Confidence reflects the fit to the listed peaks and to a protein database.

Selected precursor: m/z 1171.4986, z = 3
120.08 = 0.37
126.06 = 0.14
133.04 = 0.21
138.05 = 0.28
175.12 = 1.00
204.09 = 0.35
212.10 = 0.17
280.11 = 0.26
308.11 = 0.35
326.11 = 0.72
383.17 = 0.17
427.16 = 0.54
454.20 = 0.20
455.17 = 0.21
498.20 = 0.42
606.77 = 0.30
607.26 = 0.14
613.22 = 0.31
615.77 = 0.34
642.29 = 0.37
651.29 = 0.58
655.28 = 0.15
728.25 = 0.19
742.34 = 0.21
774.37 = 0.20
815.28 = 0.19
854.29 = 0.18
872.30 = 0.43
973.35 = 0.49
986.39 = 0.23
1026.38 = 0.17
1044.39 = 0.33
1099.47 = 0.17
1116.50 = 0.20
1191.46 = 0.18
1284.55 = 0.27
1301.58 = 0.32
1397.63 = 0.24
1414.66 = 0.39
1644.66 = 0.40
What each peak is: y1 +R 175.12, y2 +C[Trioxidation] 326.11, y3 +T 427.16, y4 +A 498.20, y5 +D 613.22, y6 +D 728.25, y7 +S 815.28, y8 +G 872.30, y9 +T 973.35, y10 +A 1044.39, y11 +F 1191.46, y16 1644.66, b10 1116.50, b11++ +N 615.77, b12 +A 1301.58, b12++ 651.29, b13 +I 1414.66, y8-H2O 854.29, y10-H2O 1026.38, b2-H2O 212.10, b6-NH3 655.28, b9-NH3 986.39, b10-NH3 1099.47, b11-H2O++ 606.77, b11-NH3++ 607.26, b12-NH3 1284.55, b12-H2O++ 642.29, b13-NH3 1397.63, int(C[Carbamidomethyl]F-CO) 280.11, int(C[Carbamidomethyl]F) 308.11, int(PNGN) 383.17, int(PNGNA) 454.20, immonium F 120.08, immonium C(cam) 133.04
Peptide: QTFTGHESDINAIC[Carbamidomethyl]FFPNGNAFATGSDDATC[Trioxidation]R
Match probability: 0.90
Molecular formula: C147H214N42O55S2
Share of listed intensity explained: 89%
Backbone bonds with an ion: 16 of 31
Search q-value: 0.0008

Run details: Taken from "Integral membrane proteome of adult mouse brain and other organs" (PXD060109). The sample comes from Mus musculus. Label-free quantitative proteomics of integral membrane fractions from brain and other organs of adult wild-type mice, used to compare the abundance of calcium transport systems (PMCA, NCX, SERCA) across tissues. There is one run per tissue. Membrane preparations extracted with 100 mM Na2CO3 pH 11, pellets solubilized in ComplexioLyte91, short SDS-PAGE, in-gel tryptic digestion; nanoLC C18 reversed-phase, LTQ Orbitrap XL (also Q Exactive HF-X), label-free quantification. The sample was digested using trypsin.